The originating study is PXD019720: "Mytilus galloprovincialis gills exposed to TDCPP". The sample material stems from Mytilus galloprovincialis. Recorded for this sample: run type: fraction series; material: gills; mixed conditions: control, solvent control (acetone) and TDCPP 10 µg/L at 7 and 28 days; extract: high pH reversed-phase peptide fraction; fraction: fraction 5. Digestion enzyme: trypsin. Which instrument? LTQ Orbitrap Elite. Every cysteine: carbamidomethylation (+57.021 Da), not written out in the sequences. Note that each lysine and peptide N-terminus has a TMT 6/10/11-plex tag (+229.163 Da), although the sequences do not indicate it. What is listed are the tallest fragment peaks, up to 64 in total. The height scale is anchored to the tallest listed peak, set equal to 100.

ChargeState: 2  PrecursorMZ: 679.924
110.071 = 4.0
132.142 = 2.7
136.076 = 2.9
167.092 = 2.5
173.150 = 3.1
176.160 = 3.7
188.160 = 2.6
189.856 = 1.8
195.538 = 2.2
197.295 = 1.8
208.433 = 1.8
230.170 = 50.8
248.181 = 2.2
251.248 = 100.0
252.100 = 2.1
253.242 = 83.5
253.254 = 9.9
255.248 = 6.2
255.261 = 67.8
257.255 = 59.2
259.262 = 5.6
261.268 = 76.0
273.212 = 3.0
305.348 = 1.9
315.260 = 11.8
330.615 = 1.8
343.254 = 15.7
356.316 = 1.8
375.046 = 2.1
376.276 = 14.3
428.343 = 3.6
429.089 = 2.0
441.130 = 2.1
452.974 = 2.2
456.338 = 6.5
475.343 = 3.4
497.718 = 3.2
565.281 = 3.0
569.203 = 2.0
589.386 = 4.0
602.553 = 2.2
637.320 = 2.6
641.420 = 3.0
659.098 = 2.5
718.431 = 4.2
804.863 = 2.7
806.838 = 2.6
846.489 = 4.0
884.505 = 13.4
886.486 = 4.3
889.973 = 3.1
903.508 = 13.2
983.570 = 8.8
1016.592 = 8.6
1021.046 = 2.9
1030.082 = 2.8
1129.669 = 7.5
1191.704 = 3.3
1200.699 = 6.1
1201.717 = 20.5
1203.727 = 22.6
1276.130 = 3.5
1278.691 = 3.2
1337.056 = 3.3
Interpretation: LLGQENVK [99%]
Modified residues: only the fixed ones | Share of listed intensity explained: 23% | Cleavages seen: 7 of 7 | Species: Mytilus galloprovincialis
Ion assignments:
110.071 = 4.0 (unknown)
132.142 = 2.7 (unknown)
136.076 = 2.9 (unknown)
167.092 = 2.5 (unknown)
173.150 = 3.1 (unknown)
176.160 = 3.7 (unknown)
188.160 = 2.6 (unknown)
189.856 = 1.8 (unknown)
195.538 = 2.2 (unknown)
197.295 = 1.8 (unknown)
208.433 = 1.8 (unknown)
230.170 = 50.8 (whole tag)
248.181 = 2.2 (unknown)
251.248 = 100.0 (unknown)
252.100 = 2.1 (unknown)
253.242 = 83.5 (unknown)
253.254 = 9.9 (unknown)
255.248 = 6.2 (unknown)
255.261 = 67.8 (unknown)
257.255 = 59.2 (unknown)
259.262 = 5.6 (unknown)
261.268 = 76.0 (unknown)
273.212 = 3.0 (unknown)
305.348 = 1.9 (unknown)
315.260 = 11.8 (a1)
330.615 = 1.8 (unknown)
343.254 = 15.7 (b1)
356.316 = 1.8 (unknown)
375.046 = 2.1 (unknown)
376.276 = 14.3 (y1)
428.343 = 3.6 (a2)
429.089 = 2.0 (unknown)
441.130 = 2.1 (unknown)
452.974 = 2.2 (unknown)
456.338 = 6.5 (b2)
475.343 = 3.4 (y2)
497.718 = 3.2 (unknown)
565.281 = 3.0 (unknown)
569.203 = 2.0 (unknown)
589.386 = 4.0 (y3)
602.553 = 2.2 (unknown)
637.320 = 2.6 (unknown)
641.420 = 3.0 (b4)
659.098 = 2.5 (unknown)
718.431 = 4.2 (y4)
804.863 = 2.7 (unknown)
806.838 = 2.6 (unknown)
846.489 = 4.0 (y5)
884.505 = 13.4 (b6)
886.486 = 4.3 (y6-NH3)
889.973 = 3.1 (unknown)
903.508 = 13.2 (y6)
983.570 = 8.8 (b7)
1016.592 = 8.6 (y7)
1021.046 = 2.9 (unknown)
1030.082 = 2.8 (unknown)
1129.669 = 7.5 (unknown)
1191.704 = 3.3 (unknown)
1200.699 = 6.1 (unknown)
1201.717 = 20.5 (unknown)
1203.727 = 22.6 (unknown)
1276.130 = 3.5 (unknown)
1278.691 = 3.2 (unknown)
1337.056 = 3.3 (unknown)